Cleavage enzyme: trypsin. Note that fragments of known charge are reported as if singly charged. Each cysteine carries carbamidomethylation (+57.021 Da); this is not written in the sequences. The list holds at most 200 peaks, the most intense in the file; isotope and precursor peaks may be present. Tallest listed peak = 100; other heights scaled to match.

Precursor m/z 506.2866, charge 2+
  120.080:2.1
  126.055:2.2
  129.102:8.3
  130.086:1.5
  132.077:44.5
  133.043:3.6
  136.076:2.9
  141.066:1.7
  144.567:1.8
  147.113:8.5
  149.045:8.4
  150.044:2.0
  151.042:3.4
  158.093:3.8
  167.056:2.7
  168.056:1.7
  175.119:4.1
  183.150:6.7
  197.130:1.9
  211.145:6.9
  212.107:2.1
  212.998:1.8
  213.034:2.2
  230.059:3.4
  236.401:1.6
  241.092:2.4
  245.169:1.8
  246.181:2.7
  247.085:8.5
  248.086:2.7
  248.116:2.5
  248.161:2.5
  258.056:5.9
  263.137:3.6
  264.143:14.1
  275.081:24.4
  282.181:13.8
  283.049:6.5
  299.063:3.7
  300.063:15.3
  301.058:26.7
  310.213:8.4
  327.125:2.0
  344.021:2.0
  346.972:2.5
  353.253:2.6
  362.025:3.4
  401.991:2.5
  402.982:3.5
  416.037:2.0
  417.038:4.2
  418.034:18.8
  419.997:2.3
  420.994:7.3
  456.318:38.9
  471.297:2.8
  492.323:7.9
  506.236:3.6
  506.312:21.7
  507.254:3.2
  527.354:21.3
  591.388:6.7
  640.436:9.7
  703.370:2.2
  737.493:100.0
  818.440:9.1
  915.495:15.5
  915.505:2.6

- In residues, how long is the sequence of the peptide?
  Length: 9 residues.

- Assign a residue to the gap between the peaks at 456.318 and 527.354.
  A residue mass of 71.037, that of alanine (A), matches the observed gap of 71.036.

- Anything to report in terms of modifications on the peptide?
  No, none.

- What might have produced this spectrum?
  * NCPIAPLVK | 99%

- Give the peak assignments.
  129.102 y1-H2O, 130.086 y1-NH3, 133.043 imm. C(cam), 147.113 y1, 183.150 int. PI-CO, 211.145 int. PI, 246.181 y2, 247.085 a2, 248.086 a2 13C, 258.056 b2-NH3, 275.081 b2, 282.181 int. PIA, 310.213 int. PLV, 456.318 y4, 527.354 y5, 591.388 int. PIAPLV, 640.436 y6, 737.493 y7